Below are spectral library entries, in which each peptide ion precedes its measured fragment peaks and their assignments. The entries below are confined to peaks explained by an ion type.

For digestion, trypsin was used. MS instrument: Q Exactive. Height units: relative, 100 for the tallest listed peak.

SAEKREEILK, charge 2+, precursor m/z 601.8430
(102.06 5)[imm E] (129.10 81)[y1-H2O] (131.08 44)[a2] (147.11 83)[y1]
(159.08 25)[b2] (240.13 4)[EK-H2O internal] (242.19 3)[y2-H2O] (258.15 3)[EK internal]
(260.20 30)[y2] (288.12 3)[b3] (342.18 4)[b6-H2O^2] (463.24 3)[b8-H2O^2]
(472.25 19)[b8^2] (543.29 9)[EKRE internal] (558.32 3)[y9^2] (572.31 6)[b5]
(701.36 3)[b6] (787.47 5)[y6] (830.40 100)[b7] (943.49 53)[b8]
(1028.58 84)[a9] (1056.57 25)[b9] (1202.68 95)[precursor]
Confidence: almost certain, 99%

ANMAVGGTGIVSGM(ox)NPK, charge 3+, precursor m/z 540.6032
(104.05 24)[imm M] (129.10 100)[y1-H2O] (130.09 55)[y1-NH3] (147.11 100)[y1]
(169.06 15)[b2-NH3] (186.09 46)[b2] (244.17 41)[y2] (317.13 17)[b3]
(358.21 14)[y3] (498.27 11)[y5-CH4SO] (562.26 11)[y5] (585.30 45)[y6-CH4SO]
(649.30 38)[y6] (748.36 35)[y7]
Confidence: almost certain, 99%

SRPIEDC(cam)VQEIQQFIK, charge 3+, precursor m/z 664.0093
(101.07 30)[imm Q] (102.06 39)[imm E] (120.08 58)[imm F] (129.10 54)[y1-H2O]
(130.09 37)[y1-NH3] (133.04 38)[imm C(cam)] (147.11 56)[y1] (227.11 25)[b2-NH3]
(260.20 19)[y2] (370.21 8)[IQQ internal] (454.28 17)[b4] (535.33 8)[y4]
(583.32 26)[b5] (646.35 9)[y5-NH3] (698.35 100)[b6] (776.47 20)[y6]
(858.38 59)[b7] (905.50 8)[y7]
Confidence: almost certain, 99%

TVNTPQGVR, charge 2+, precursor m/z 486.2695
(101.07 10)[imm Q] (158.09 1)[y1-NH3] (173.13 100)[a2] (175.12 8)[y1]
(188.10 3)[NT-CO internal] (201.12 16)[b2] (214.12 1)[VN internal] (216.10 4)[NT internal]
(226.12 5)[PQ internal] (283.14 2)[PQG internal] (315.17 2)[b3] (331.21 3)[y3]
(377.20 1)[y7-H2O^2] (382.21 1)[PQGV internal] (459.27 2)[y4] (539.29 6)[y5-NH3]
(556.32 48)[y5] (657.37 8)[y6] (753.40 4)[y7-H2O] (771.41 62)[y7]
Confidence: almost certain, 99%

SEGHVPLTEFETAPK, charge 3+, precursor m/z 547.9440
(102.06 30)[imm E] (110.07 25)[imm H] (120.08 66)[imm F] (129.10 27)[y1-H2O]
(130.09 13)[y1-NH3] (147.11 23)[y1] (167.09 12)[GH-CO internal] (189.09 16)[a2]
(195.09 19)[GH internal] (217.08 8)[b2] (226.16 18)[y2-H2O] (244.17 100)[y2]
(249.12 12)[EF-CO internal] (277.12 13)[EF internal] (294.16 16)[GHV internal] (315.20 19)[y3]
(324.13 5)[EGH internal] (360.16 11)[TEF-H2O internal] (378.17 7)[TEF internal] (383.17 26)[a4]
(411.16 46)[b4] (416.25 28)[y4] (482.24 25)[a5] (492.22 6)[b5-H2O]
(510.23 61)[b5] (527.28 7)[y5-H2O] (545.29 16)[y5] (607.29 11)[b6]
(692.36 48)[y6] (720.37 13)[b7] (803.41 7)[b8-H2O] (821.41 14)[precursor^2]
(904.44 8)[y8-H2O] (922.45 8)[y8]
Confidence: almost certain, 99%